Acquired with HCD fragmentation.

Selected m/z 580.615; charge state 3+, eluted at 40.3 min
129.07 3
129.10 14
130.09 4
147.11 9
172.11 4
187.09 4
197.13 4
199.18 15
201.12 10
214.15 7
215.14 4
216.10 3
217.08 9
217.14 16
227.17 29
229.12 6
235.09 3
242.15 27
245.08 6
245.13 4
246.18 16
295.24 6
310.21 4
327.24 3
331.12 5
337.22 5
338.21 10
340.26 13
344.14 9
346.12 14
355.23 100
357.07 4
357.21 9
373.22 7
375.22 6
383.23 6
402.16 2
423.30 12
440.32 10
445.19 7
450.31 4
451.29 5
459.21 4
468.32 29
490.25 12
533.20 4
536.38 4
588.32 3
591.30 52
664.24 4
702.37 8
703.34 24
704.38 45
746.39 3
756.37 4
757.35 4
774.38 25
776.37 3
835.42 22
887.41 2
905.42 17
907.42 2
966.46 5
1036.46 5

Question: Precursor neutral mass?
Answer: By the relation M = (m/z − 1.00728) × 3, M is 1738.823 Da.

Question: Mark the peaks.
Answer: 147.11 = y1+, 246.18 = y2+, 375.22 = y3+, 490.25 = y4+, 591.30 = y5+, 704.38 = y6+, 835.42 = y7+, 966.46 = y8+, 373.22 = b3+, 588.32 = b5+, 703.34 = b6+, 774.38 = b7+, 905.42 = b8+, 1036.46 = b9+, 129.10 = y1-H2O+, 130.09 = y1-NH3+, 357.21 = y3-H2O+, 756.37 = b7-H2O+, 757.35 = b7-NH3+, 887.41 = b8-H2O+, 746.39 = a7+, 331.12 = int(SQD), 344.14 = int(DEV), 346.12 = int(TDE), 402.16 = int(SQDA), 445.19 = int(TDEV), 459.21 = int(ITDE)

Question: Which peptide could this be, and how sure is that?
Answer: KIMSQDAMMITDEVK [secure, 99%]